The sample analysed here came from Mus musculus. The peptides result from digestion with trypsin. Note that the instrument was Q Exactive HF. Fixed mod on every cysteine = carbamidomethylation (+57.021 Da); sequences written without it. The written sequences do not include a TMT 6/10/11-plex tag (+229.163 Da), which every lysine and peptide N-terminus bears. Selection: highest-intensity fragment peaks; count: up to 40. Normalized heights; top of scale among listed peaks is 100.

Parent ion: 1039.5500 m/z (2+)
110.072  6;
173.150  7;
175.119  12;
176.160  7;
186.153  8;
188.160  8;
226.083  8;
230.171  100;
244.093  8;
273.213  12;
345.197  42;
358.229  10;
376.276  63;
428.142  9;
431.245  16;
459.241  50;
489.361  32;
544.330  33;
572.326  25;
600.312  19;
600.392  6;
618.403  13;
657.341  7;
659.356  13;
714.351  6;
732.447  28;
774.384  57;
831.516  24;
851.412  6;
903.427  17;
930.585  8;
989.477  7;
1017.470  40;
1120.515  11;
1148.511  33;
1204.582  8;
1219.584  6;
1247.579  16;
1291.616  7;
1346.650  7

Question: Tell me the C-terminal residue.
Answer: Lysine (K).

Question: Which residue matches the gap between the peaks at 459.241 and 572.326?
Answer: The peaks are 113.085 apart, matching leucine or isoleucine (L/I) with residue mass 113.084.

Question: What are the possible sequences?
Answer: DNISDENMVVNELK - 99%

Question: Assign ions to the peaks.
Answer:
EN-H2O internal 226.083
cleaved tag 230.171
EN internal 244.093
b1 345.197
y1 376.276
a2 431.245
b2 459.241
y2 489.361
a3 544.330
b3 572.326
y3-H2O 600.392
y3 618.403
b4 659.356
y4 732.447
b5 774.384
y5 831.516
b6 903.427
y6 930.585
a7 989.477
b7 1017.470
a8 1120.515
b8 1148.511
a9 1219.584
b9 1247.579
b10 1346.650